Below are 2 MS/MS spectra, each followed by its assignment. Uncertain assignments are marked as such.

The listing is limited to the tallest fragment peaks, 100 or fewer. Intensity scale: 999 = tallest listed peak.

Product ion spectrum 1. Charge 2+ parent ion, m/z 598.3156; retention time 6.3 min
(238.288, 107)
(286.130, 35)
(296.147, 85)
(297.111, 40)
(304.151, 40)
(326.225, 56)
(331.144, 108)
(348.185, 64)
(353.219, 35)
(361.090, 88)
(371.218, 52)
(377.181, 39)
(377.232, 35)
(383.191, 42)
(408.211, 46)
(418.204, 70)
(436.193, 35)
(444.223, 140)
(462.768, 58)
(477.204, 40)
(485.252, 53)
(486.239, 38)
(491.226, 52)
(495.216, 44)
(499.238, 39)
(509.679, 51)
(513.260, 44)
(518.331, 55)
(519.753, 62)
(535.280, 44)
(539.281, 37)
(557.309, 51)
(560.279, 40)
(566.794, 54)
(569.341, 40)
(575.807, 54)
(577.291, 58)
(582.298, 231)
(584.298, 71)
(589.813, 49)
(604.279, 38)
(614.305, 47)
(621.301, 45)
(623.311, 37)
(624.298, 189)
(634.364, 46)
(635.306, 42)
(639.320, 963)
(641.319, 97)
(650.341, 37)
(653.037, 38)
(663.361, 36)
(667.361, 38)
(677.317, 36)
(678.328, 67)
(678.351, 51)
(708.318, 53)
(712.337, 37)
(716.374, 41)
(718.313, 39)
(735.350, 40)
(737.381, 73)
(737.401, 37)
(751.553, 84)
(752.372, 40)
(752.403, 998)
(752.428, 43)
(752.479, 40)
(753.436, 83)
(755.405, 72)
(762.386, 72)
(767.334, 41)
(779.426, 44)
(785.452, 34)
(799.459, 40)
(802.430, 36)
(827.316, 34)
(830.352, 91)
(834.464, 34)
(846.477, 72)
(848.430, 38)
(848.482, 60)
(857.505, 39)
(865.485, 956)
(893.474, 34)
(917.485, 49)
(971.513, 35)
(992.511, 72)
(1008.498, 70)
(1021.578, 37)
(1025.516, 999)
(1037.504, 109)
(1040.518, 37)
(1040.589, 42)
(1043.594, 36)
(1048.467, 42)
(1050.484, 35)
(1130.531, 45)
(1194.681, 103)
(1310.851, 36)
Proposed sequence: (+57.02)-IC(+57.02)LLGPHGSGK
Conf.: 0.75
Ions assigned:
y4: 348.185
y5: 485.252
y6: 582.298
y7: 639.320
y8: 752.403
y9: 865.485
y10: 1025.516
y10^2+: 513.260
b2: 331.144
b3: 444.223
b4: 557.309
b7: 848.430
b9: 992.511
y7-18: 621.301
y10-17: 1008.498
precursor-17^2+: 589.813
int(PHGSG): 436.193

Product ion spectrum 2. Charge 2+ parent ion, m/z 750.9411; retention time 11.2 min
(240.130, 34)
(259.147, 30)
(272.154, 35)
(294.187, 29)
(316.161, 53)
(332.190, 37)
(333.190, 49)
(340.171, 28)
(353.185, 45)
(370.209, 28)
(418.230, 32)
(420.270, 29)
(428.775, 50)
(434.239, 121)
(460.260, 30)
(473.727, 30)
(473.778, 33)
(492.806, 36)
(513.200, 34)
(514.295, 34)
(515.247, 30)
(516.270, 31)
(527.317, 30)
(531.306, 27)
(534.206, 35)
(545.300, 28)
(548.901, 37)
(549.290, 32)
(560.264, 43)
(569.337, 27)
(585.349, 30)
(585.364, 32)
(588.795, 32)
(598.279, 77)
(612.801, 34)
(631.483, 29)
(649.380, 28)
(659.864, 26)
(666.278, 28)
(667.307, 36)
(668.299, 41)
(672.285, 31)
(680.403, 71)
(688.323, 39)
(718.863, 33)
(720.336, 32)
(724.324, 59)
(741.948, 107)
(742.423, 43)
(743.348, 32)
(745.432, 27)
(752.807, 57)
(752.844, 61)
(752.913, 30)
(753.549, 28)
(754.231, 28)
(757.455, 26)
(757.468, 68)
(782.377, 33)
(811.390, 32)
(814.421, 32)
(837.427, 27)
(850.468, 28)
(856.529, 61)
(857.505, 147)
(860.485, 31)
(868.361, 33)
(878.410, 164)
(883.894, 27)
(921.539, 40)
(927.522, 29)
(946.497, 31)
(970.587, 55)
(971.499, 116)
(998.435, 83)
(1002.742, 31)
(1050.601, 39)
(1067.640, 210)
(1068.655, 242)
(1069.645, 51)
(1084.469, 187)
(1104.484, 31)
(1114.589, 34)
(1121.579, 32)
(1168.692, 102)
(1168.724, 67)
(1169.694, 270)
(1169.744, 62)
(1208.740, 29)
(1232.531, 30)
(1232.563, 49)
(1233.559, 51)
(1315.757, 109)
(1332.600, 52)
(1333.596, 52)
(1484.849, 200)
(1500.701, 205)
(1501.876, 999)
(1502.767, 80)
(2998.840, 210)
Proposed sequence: (+57.02)-KFTPILVQQLEK
Conf.: 0.75
Alternatives: K(+57.02)FTPILVQQLEK (0.10)
The peaks do not settle the modification site.
Ions assigned for the first candidate:
y7: 857.505
y8: 970.587
y9: 1067.640
y10: 1168.692
y11: 1315.757
b2: 333.190
b3: 434.239
b6: 757.455
b7: 856.529
y9-17: 1050.601
y11-18^2+: 649.380
b2-17: 316.161
precursor-17^2+: 742.423

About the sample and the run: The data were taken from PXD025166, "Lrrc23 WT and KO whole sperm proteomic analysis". Sampled organism(s): Mus musculus. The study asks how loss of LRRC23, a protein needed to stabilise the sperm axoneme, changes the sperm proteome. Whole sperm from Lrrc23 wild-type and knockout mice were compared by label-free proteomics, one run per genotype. The sample: material: sperm; genotype: wild type; extract: urea lysate, trypsin digest. Digest: trypsin. Mass spectrometer used: timsTOF Pro.